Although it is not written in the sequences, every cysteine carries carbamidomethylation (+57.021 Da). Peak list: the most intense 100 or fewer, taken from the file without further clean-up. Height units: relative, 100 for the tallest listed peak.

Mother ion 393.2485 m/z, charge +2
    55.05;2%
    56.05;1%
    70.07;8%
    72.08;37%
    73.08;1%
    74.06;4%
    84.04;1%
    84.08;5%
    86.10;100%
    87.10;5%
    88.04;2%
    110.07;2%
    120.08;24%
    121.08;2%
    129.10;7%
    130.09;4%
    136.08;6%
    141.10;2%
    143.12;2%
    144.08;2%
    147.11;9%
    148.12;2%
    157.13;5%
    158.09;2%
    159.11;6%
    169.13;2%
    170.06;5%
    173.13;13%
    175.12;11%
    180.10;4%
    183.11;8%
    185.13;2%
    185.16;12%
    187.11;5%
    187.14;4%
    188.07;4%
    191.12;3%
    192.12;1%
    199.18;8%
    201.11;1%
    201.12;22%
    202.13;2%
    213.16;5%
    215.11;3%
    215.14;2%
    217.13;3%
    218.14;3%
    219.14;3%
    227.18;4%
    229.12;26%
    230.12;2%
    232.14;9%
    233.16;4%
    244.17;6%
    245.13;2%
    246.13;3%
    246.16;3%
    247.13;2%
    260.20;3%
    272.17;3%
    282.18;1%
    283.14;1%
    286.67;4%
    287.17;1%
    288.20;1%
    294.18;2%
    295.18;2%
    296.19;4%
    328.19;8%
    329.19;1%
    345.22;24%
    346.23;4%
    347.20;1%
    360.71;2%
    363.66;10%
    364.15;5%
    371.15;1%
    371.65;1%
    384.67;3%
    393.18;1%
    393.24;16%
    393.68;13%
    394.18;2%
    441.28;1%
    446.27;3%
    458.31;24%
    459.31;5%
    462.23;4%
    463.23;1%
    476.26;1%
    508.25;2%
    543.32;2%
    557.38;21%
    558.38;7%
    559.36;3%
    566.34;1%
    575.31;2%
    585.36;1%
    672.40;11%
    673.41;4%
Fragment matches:
y1+ 175.12
y2+ 232.14
y3+ 345.22
y4+ 458.31
y5+ 557.38
y6+ 672.40
b2+ 229.12
b3+ 328.19
b4+ 441.28
y1-NH3+ 158.09
y2-NH3+ 215.11
a2+ 201.12
internal-VL-CO 185.16
internal-LL-CO 199.18
internal-VL 213.16
internal-LL 227.18
immonium V 72.08
immonium L/I 86.10
immonium D 88.04
immonium V isotope 73.08
immonium L/I isotope 87.10
a2+ isotope 202.13
b2+ isotope 230.12
b3+ isotope 329.19
y3+ isotope 346.23
y4+ isotope 459.31
y5+ isotope 558.38
y6+ isotope 673.41
Sequences that fit:
#1 LDVLLGR (99%)
Mods: none
Molecular formula: C35H64N10O10
Calculated monoisotopic mass: 784.4807 Da
Precursor error: +2.2 ppm
Share of listed intensity explained: 57%
Bond coverage: 6 of 6
Species: Psylliodes chrysocephalus
Residues whose order the peaks leave open: none

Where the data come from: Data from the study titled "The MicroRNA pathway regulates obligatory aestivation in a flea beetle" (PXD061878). The material is from Psylliodes chrysocephalus. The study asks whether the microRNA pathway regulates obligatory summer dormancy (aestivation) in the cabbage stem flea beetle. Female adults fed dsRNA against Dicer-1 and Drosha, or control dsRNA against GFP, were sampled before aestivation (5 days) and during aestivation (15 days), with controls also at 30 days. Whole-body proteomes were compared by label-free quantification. Experimental condition: material: whole body, adult females (pool of 4). The proteins underwent trypsin digestion. Acquisition details: instrument Q Exactive, fragmentation HCD.